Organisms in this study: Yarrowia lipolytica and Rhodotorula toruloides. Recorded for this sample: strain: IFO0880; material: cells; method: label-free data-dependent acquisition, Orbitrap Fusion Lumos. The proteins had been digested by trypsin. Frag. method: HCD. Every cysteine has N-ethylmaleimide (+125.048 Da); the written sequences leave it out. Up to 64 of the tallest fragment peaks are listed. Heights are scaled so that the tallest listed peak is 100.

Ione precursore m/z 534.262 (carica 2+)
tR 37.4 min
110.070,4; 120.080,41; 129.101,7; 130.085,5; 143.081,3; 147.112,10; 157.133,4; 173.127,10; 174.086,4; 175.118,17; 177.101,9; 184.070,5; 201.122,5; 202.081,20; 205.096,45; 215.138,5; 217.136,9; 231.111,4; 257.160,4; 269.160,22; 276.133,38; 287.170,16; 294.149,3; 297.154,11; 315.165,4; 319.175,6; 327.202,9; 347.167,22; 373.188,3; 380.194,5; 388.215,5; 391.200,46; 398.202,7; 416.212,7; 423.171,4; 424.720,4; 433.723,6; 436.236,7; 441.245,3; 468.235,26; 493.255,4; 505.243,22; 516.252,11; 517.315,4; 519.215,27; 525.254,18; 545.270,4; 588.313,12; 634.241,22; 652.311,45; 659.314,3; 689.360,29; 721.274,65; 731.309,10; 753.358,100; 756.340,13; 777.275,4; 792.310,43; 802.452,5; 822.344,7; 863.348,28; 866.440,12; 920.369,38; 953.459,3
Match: GGSLTFNPM[Oxidation]K - very strong
Modified residues: oxidation on M9; Calculated monoisotopic mass: 1066.5117 Da; Bond coverage: 8 of 9; Cleavage: one end was not made by the enzyme
Annotation:
147.112 → y1
294.149 → y2
391.200 → y3
505.243 → y4
652.311 → y5
753.358 → y6
866.440 → y7
433.723 → y7++
953.459 → y8
202.081 → b3
315.165 → b4
416.212 → b5
129.101 → y1-H2O
130.085 → y1-NH3
327.202 → y3-CH4SO
373.188 → y3-H2O
441.245 → y4-CH4SO
588.313 → y5-CH4SO
689.360 → y6-CH4SO
424.720 → y7-H2O++
468.235 → y8-H2O++
184.070 → b3-H2O
297.154 → b4-H2O
398.202 → b5-H2O
545.270 → b6-H2O
659.314 → b7-H2O
174.086 → a3
287.170 → a4
388.215 → a5
525.254 → parent-H2O++
173.127 → internal SL-CO
201.122 → internal SL
215.138 → internal LT
120.080 → imm. F